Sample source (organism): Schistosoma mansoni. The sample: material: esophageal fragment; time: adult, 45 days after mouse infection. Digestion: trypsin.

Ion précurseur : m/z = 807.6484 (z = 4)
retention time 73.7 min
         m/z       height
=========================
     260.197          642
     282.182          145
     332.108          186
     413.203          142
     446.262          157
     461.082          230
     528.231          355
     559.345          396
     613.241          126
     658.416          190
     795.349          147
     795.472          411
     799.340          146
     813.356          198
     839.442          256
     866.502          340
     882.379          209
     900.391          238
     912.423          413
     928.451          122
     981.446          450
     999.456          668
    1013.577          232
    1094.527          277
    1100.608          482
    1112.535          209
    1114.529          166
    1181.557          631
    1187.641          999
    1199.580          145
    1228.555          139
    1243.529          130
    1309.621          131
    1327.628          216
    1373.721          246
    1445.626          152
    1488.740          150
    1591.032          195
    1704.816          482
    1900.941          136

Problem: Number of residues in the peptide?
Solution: Residue count: 29.

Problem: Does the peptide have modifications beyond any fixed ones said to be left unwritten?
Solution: Yep: carbamidomethylation on C4.

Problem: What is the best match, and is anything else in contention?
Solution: VTVC(+57.02)SVHESLSQPVTDDWSSFAHVLADLK - near certain

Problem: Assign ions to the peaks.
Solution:
y(11)	1187.641
b(9)	999.456
y(2)	260.197
y(15)	1704.816
y(10)	1100.608
b(9)-H2O	981.446
b(8)	912.423
y(7)	795.472
y(5)	559.345
internal PVTDD	528.231
y(8)	866.502
b(10)-H2O	1094.527
y(12)	1373.721
y(9)	1013.577
b(12)	1327.628
b(10)	1112.535
y(6)	658.416
internal TDD	332.108
y(4)	446.262
y(13)	1488.740
b(3)-H2O	282.182
b(11)	1199.580
internal PVTD	413.203
y(17)	1900.941
b(12)-H2O	1309.621

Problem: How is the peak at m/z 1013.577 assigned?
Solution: The ion y(9) accounts for m/z 1013.577: the last 9 residues (FAHVLADLK), charge 1+.

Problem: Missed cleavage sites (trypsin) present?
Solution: The peptide contains none.